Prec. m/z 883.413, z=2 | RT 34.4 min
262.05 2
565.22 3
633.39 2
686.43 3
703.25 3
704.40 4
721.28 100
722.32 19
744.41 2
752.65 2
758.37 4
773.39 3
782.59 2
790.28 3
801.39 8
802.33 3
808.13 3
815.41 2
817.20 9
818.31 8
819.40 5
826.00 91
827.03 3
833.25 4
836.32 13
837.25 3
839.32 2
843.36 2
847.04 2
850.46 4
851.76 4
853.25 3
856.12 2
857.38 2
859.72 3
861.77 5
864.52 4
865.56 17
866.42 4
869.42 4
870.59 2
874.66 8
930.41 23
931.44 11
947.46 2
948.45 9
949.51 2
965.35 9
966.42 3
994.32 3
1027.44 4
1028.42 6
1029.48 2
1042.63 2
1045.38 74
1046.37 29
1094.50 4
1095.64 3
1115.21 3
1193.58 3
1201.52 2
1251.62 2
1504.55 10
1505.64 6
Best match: DSTIRVEEN(+0.98)GVSSESR
Estimated confidence: 99%
Could also be: nothing close
Elemental formula: C69H116N22O32; Calculated mass: 1764.8126 Da; Share of listed intensity explained: 77%; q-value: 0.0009; Order not shown by the fragments: S2-R5, G10-V11, S12-E14, S15-R16
Identified fragments: 721.28: y7 | 826.00: y15++ | 1045.38: b9 | 1046.37: b9 isotope | 930.41: b8 | 722.32: y7 isotope | 836.32: y8 | 931.44: b8 isotope | 1504.55: b14 | 965.35: y9 | 948.45: y9-NH3 | 801.39: b7 | 1028.42: b9-NH3 | 1505.64: b14 isotope | 1094.50: y10 | 1027.44: b9-H2O | 703.25: y7-H2O | 966.42: y9 isotope | 837.25: y8 isotope | 1193.58: y11 | 1095.64: y10 isotope | 802.33: b7 isotope | 565.22: y5 | 773.39: a7 | 262.05: y2 | 949.51: y9-NH3 isotope | 947.46: y9-H2O | 1029.48: b9-NH3 isotope | 1201.52: b11

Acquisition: Digestion: trypsin. Run on LTQ Orbitrap Velos, fragmented with CID. Fragment tolerance: 0.5 m/z.